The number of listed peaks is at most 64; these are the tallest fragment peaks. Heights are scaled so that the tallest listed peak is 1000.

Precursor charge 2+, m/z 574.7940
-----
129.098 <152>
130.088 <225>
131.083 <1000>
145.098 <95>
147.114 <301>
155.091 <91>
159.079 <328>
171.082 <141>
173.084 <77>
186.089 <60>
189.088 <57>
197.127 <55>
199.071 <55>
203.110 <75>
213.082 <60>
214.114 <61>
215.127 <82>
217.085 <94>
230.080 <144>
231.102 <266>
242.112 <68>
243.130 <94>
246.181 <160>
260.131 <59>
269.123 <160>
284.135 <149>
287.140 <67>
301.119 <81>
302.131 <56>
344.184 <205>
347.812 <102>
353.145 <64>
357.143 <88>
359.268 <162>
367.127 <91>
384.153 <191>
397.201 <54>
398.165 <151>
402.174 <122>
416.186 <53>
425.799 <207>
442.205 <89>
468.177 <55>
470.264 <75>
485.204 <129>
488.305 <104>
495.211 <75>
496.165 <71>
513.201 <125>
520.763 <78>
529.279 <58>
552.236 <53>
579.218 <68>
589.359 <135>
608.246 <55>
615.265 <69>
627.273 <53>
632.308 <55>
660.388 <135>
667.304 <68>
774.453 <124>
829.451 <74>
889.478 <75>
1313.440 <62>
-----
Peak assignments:
y(1)-NH3	130.088
a(2)	131.083
y(1)	147.114
b(2)	159.079
b(3)-H2O	242.112
y(2)	246.181
b(3)	260.131
internal DNA	301.119
internal TEL	344.184
b(4)-H2O	357.143
y(3)	359.268
y(4)	488.305
y(5)	589.359
y(6)	660.388
y(7)	774.453
y(8)	889.478
Shortlist:
  SATDNATELVK: 0.99
Modifications: none; Calculated monoisotopic mass: 1147.5721 Da; Precursor error: +1.2 ppm; Intensity explained: 42%; Cleavages seen: 9 of 10; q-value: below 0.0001; Protein: ATP synthase gamma chain (atpG, Q79VG6); Taxon: Corynebacterium glutamicum; Precursor neutral mass: 1147.573 Da

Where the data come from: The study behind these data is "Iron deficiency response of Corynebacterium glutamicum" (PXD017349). Sample organism: Corynebacterium glutamicum ATCC 13032. Sample conditions: strain: ATCC 13032; genotype: wild type; material: cells; medium: glucose minimal medium; time: late exponential phase; treatment: regular iron; dose: 36 µM iron. The proteins underwent trypsin digestion. Acquisition instrument: TripleTOF 6600.